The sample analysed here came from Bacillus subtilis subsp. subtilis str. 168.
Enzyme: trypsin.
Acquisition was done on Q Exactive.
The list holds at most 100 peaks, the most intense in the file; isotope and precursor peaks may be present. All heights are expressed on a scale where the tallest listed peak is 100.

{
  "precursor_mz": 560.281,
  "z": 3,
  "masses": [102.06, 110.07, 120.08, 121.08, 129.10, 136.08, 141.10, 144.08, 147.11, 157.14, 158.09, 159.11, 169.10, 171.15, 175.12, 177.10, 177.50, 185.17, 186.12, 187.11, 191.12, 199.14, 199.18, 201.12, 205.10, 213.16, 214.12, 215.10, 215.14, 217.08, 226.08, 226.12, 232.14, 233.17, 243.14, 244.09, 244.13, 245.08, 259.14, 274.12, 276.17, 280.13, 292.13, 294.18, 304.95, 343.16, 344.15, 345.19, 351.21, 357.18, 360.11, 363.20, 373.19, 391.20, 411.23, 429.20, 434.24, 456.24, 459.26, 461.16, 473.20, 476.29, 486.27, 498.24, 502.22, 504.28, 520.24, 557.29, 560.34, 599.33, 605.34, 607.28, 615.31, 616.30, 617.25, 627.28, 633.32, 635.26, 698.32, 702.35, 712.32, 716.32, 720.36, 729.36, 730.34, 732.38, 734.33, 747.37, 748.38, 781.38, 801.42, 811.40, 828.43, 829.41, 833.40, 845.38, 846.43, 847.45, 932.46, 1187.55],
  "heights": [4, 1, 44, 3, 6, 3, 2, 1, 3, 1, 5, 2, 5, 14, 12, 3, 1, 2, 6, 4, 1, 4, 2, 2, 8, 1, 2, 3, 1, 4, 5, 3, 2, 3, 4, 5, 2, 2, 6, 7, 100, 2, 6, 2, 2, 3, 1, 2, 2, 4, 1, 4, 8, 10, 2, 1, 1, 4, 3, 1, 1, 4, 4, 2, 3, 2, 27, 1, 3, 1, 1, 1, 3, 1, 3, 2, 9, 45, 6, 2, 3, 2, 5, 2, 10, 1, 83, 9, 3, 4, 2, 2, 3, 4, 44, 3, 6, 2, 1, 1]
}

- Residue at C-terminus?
  Arginine, symbol R.

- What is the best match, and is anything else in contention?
  FGSVLENVVVDEDTR, probability 0.99

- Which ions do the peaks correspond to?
  102.06 immonium E; 120.08 immonium F; 121.08 immonium F iso1; 158.09 y1-17; 159.11 int SV-28; 169.10 int SV-18; 171.15 int VV-28; 175.12 y1; 177.10 a2; 185.17 int VL-28; 186.12 int NV-28; 187.11 int SV; 199.14 int VV; 205.10 b2; 213.16 int VL; 214.12 int NV; 215.10 int VD; 215.14 int LE-28; 217.08 int DT; 226.08 int EN-18; 226.12 int GSV-18; 243.14 int LE; 244.09 int EN; 244.13 int GSV; 245.08 int DE; 259.14 y2-17; 274.12 b3-18; 276.17 y2; 292.13 b3; 343.16 int ENV; 357.18 int LEN; 360.11 int DED; 363.20 a4; 373.19 b4-18; 391.20 b4; 456.24 int VLEN; 476.29 a5; 486.27 b5-18; 502.22 y4-18; 504.28 b5; 520.24 y4; 615.31 b6-18; 617.25 y5-18; 633.32 b6; 635.26 y5; 716.32 y6-18; 729.36 b7-18; 730.34 b7-17; 734.33 y6; 747.37 b7; 828.43 b8-18; 829.41 b8-17; 833.40 y7; 846.43 b8; 932.46 y8

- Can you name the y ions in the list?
  y1, y2, y4, y5, y6, y7 and y8.

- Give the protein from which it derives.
  Phosphoenolpyruvate carboxykinase (ATP) (pckA, P54418), residues 291 to 305.